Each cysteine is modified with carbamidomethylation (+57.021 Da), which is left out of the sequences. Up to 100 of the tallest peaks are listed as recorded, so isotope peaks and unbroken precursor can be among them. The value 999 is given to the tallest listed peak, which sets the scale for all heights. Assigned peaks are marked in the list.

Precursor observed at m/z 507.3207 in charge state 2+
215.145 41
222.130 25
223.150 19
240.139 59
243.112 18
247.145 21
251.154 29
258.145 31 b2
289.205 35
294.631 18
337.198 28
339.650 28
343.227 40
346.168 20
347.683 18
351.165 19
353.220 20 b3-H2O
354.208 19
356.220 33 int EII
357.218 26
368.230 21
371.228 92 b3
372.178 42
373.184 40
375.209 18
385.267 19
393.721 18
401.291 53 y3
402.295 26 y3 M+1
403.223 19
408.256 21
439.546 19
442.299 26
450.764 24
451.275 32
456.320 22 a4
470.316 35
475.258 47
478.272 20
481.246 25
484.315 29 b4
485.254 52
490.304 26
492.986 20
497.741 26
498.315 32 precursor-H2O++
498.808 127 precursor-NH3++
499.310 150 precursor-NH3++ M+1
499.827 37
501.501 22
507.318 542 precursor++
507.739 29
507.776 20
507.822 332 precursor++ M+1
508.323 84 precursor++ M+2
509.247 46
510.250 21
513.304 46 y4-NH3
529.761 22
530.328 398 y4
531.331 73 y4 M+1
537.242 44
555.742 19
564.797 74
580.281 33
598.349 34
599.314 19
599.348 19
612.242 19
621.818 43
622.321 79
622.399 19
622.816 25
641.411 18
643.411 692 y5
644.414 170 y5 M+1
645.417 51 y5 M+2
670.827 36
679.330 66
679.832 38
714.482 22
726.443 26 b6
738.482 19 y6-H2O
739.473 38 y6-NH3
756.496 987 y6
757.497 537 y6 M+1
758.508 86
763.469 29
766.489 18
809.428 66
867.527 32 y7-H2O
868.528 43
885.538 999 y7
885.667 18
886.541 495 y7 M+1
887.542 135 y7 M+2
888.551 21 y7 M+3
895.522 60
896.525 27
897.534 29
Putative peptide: KEIIELLR
Confidence: 50%
Runners-up: KEIIEILR (prob. 50%)
The I/L forms fit the peaks equally well.
Precursor neutral mass: 1012.627 Da

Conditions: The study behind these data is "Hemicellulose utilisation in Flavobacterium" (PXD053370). Species of origin: Flavobacterium sp. F52. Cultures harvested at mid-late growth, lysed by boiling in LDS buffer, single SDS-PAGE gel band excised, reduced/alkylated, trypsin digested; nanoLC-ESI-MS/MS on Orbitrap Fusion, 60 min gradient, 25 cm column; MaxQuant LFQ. Experimental condition: material: whole cells; medium: minimal A medium with glucose. Protease for the digest: trypsin. What were the spectra measured on? Orbitrap Fusion.